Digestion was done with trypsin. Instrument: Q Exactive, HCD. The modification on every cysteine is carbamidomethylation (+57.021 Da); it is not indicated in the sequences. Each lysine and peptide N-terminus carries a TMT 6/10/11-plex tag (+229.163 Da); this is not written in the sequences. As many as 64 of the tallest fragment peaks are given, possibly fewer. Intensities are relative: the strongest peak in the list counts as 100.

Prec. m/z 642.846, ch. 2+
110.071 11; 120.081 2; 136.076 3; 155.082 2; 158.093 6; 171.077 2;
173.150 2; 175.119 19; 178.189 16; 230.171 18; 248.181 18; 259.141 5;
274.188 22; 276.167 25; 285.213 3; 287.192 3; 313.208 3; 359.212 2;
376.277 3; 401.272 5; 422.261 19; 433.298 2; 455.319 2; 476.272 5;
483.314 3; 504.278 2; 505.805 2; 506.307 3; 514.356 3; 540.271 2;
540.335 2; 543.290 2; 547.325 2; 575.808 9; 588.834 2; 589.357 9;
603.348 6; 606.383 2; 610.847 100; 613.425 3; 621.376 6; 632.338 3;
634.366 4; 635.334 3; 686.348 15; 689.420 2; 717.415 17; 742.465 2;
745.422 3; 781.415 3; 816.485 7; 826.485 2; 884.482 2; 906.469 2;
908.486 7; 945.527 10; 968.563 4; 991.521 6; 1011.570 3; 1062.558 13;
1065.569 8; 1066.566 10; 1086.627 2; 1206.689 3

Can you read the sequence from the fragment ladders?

Precursor at m/z 642.846 and 2+, hence neutral mass 1283.677 Da.

y series, read from the C-terminus, beginning at water plus a proton (19.018):
y1 175.119: +156.101 = R
y2 276.167: +101.048 = T
y4 504.278: +228.111 = possibly D + L/I, or E + V, or M + P (order not shown)
y5 632.338: +128.060 = Q
y6 745.422: +113.084 = L/I
y7 908.486: +163.064 = Y
Last y ion to whole peptide (MH+): 376.20 = M(+15.99) with the terminal +229.16

The b ladder begins at 1.007 (a proton) and is read from the N-terminus:
b2 540.271: +539.264 = possibly M(+15.99) + Y, after taking off the terminal +229.16 (order not shown)
b4 781.415: +241.144 = possibly L/I + Q (order not shown)

Together the steps give M[Oxidation]YLQ[228.111]TR, with each open stretch written as its mass. Mass does not tell L from I, so L stands for either.

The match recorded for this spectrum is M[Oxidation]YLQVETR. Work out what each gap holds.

228.111 = VE (calculated 228.111)
The peptide's calculated mass is 1283.675 Da.

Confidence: secure
Interpreted peaks: 175.119 [y1] | 276.167 [y2] | 504.278 [y4] | 632.338 [y5] | 745.422 [y6] | 908.486 [y7] | 540.271 [b2] | 781.415 [b4] | 158.093 [y1-NH3] | 259.141 [y2-NH3] | 476.272 [b2-CH4SO] | 589.357 [b3-CH4SO] | 717.415 [b4-CH4SO] | 816.485 [b5-CH4SO] | 945.527 [b6-CH4SO] | 991.521 [b6-H2O] | 610.847 [precursor-CH4SO^2+] | 136.076 [Y immonium] | 230.171 [tag ion]